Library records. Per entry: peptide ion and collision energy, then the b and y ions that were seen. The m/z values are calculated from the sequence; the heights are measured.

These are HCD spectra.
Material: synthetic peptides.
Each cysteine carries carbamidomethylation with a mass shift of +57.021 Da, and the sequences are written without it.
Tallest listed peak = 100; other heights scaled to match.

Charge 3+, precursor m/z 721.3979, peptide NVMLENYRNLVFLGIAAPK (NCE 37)
• 147.113 15 (y1)
• 214.119 42 (b2)
• 244.166 100 (y2)
• 315.203 23 (y3)
• 345.159 16 (b3)
• 386.240 13 (y4)
• 499.324 4 (y5)
• 556.345 17 (y6)
• 624.314 2 (b10++)
• 669.429 7 (y7)
• 788.454 2 (y14++)
• 816.498 13 (y8)
• 852.975 4 (y15++)
• 909.517 7 (y16++)
• 915.566 4 (y9)
• 975.037 16 (y17++)
• 1134.536 10 (b9)
• 1247.620 3 (b10)
• 1346.688 3 (b11)
• 1575.901 3 (y14)

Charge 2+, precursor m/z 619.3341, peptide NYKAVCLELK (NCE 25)
• 147.113 15 (y1)
• 260.197 37 (y2)
• 278.114 26 (b2)
• 389.239 4 (y3)
• 406.208 7 (b3)
• 477.246 18 (b4)
• 480.781 57 (y8++)
• 489.739 5 (b8++)
• 502.324 4 (y4)
• 546.281 1 (b9++)
• 562.313 26 (y9++)
• 576.314 12 (b5)
• 662.354 22 (y5)
• 736.345 3 (b6)
• 761.423 31 (y6)
• 832.460 100 (y7)
• 849.429 4 (b7)
• 960.555 55 (y8)
• 978.471 24 (b8)
• 1091.555 11 (b9)
• 1123.618 2 (y9)

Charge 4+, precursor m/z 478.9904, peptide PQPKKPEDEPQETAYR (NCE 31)
• 175.119 53 (y1)
• 226.119 100 (b2)
• 255.637 11 (y4++)
• 338.182 44 (y2)
• 382.865 25 (b10+++)
• 409.219 65 (y3)
• 460.745 7 (b8++)
• 510.267 87 (y4)
• 525.267 57 (b9++)
• 637.822 26 (b11++)
• 639.310 74 (y5)
• 702.344 12 (b12++)
• 1049.526 20 (b9)

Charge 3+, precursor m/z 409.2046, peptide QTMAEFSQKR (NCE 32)
• 152.111 1 (y2++)
• 175.119 38 (y1)
• 216.140 1 (y3++)
• 230.114 3 (b2)
• 259.656 16 (y4++)
• 303.214 21 (y2)
• 333.190 50 (y5++)
• 397.711 20 (y6++)
• 431.272 34 (y3)
• 433.230 63 (y7++)
• 498.750 20 (y8++)
• 518.305 100 (y4)
• 526.247 1 (b9++)
• 549.274 2 (y9++)
• 665.373 87 (y5)
• 794.416 37 (y6)
• 865.453 31 (y7)

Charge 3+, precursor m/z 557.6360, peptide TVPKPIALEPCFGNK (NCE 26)
• 131.081 1 (y2++)
• 147.113 3 (y1)
• 201.123 42 (b2)
• 313.142 1 (y5++)
• 318.177 3 (y3)
• 361.668 50 (y6++)
• 465.246 5 (y4)
• 623.318 24 (y11++)
• 625.276 5 (y5)
• 687.366 3 (y12++)
• 707.445 8 (b7)
• 722.329 72 (y6)
• 735.892 100 (y13++)
• 820.529 6 (b8)
• 851.372 9 (y7)
• 949.572 10 (b9)
• 964.456 5 (y8)
• 1035.493 5 (y9)
• 1245.630 17 (y11)

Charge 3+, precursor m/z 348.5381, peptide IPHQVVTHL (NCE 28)
• 132.102 14 (y1)
• 269.161 59 (y2)
• 348.203 9 (b3)
• 348.706 2 (y6++)
• 370.208 40 (y3)
• 417.235 100 (y7++)
• 456.756 13 (b8++)
• 465.761 77 (y8++)
• 469.277 21 (y4)
• 476.262 4 (b4)
• 568.345 25 (y5)
• 696.404 42 (y6)
• 833.463 14 (y7)

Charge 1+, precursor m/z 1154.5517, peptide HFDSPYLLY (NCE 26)
• 285.135 9 (b2)
• 295.165 1 (y2)
• 400.162 8 (b3)
• 408.249 1 (y3)
• 487.194 25 (b4)
• 571.313 1 (y4)
• 584.246 3 (b5)
• 668.365 15 (y5)
• 747.310 20 (b6)
• 755.397 8 (y6)
• 860.394 59 (b7)
• 870.424 2 (y7)
• 973.478 100 (b8)
• 1017.493 2 (y8)

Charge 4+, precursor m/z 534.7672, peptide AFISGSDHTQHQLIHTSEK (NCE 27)
• 147.113 3 (y1)
• 219.113 23 (b2)
• 332.197 3 (b3)
• 363.187 1 (y3)
• 419.229 1 (b4)
• 464.235 2 (y4)
• 478.264 1 (y8++)
• 486.920 1 (y12+++)
• 525.262 3 (y13+++)
• 546.793 1 (y9++)
• 554.273 3 (y14+++)
• 573.280 20 (y15+++)
• 601.294 5 (y5)
• 602.291 100 (y16+++)
• 639.985 71 (y17+++)
• 661.347 2 (y11++)
• 689.008 3 (y18+++)
• 714.378 3 (y6)
• 729.876 4 (y12++)
• 787.390 2 (y13++)
• 827.462 4 (y7)
• 830.906 3 (y14++)
• 859.416 13 (y15++)
• 902.932 23 (y16++)
• 955.521 2 (y8)
• 1220.638 1 (y10)

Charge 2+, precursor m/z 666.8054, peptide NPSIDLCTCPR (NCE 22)
• 175.119 1 (y1)
• 212.103 30 (b2)
• 272.172 17 (y2)
• 299.135 10 (b3)
• 412.219 8 (b4)
• 432.202 15 (y3)
• 461.199 1 (y7++)
• 517.742 1 (y8++)
• 527.246 13 (b5)
• 533.250 22 (y4)
• 561.258 16 (y9++)
• 609.784 83 (y10++)
• 640.330 10 (b6)
• 693.281 42 (y5)
• 800.361 4 (b7)
• 806.365 24 (y6)
• 901.408 4 (b8)
• 921.392 100 (y7)
• 1034.476 32 (y8)
• 1061.439 3 (b9)
• 1121.508 21 (y9)

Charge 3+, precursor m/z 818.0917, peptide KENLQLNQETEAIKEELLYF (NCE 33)
• 166.086 77 (y1)
• 258.145 9 (b2)
• 329.150 100 (y2)
• 372.188 18 (b3)
• 420.732 2 (b7++)
• 484.762 3 (b8++)
• 485.272 20 (b4)
• 549.283 4 (b9++)
• 599.807 2 (b10++)
• 664.328 6 (b11++)
• 699.847 6 (b12++)
• 726.414 27 (b6)
• 840.457 10 (b7)
• 884.957 11 (b15++)
• 941.498 7 (y7)
• 949.479 29 (b16++)
• 968.516 8 (b8)
• 1006.021 18 (b17++)
• 1054.582 5 (y8)
• 1062.563 4 (b18++)
• 1097.559 7 (b9)
• 1198.606 3 (b10)
• 1327.649 5 (b11)
• 1398.686 6 (b12)
• 1511.770 8 (b13)

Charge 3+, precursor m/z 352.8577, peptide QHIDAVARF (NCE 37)
• 166.086 8 (y1)
• 266.125 13 (b2)
• 322.187 10 (y2)
• 379.209 7 (b3)
• 393.224 100 (y3)
• 492.293 20 (y4)
• 494.236 6 (b4)
• 563.330 11 (y5)
• 565.273 5 (b5)
• 678.357 2 (y6)
• 791.441 2 (y7)

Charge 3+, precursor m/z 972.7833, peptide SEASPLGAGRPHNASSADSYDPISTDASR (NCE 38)
• 175.119 13 (y1)
• 217.082 5 (b2)
• 262.151 4 (y2)
• 288.119 6 (b3)
• 333.188 29 (y3)
• 375.151 6 (b4)
• 448.215 3 (y4)
• 472.204 3 (b5)
• 549.263 4 (y5)
• 636.295 15 (y6)
• 749.379 6 (y7)
• 846.432 100 (y8)
• 926.469 3 (b10)
• 961.458 8 (y9)
• 1124.522 3 (y10)
• 1166.531 5 (y23++)
• 1211.554 7 (y11)
• 1223.073 2 (y24++)
• 1271.599 10 (y25++)
• 1326.581 4 (y12)
• 1484.650 3 (y14)

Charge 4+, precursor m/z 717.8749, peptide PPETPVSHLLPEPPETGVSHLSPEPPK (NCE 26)
• 244.166 4 (y2)
• 324.155 5 (b3)
• 341.218 21 (y3)
• 423.211 47 (b8++)
• 425.203 1 (b4)
• 452.748 1 (y8++)
• 479.753 81 (b9++)
• 496.264 2 (y9++)
• 524.607 12 (y15+++)
• 536.295 60 (b10++)
• 567.314 2 (y5)
• 599.972 18 (y17+++)
• 624.833 4 (y12++)
• 637.667 4 (y18+++)
• 649.343 12 (b12++)
• 654.346 6 (y6)
• 701.357 1 (b20+++)
• 708.356 6 (b7)
• 737.880 2 (y14++)
• 739.051 2 (b21+++)
• 767.430 3 (y7)
• 786.407 100 (y15++)
• 843.427 9 (b24+++)
• 845.415 11 (b8)
• 850.928 4 (y16++)
• 889.952 2 (b17++)
• 899.455 70 (y17++)
• 924.480 6 (y26+++)
• 939.486 4 (b18++)
• 955.997 14 (y18++)
• 958.499 7 (b9)
• 991.521 4 (y9)
• 1071.583 15 (b10)
• 1147.611 1 (y11)
• 1248.658 2 (y12)
• 1297.679 1 (b12)
• 1571.806 2 (y15)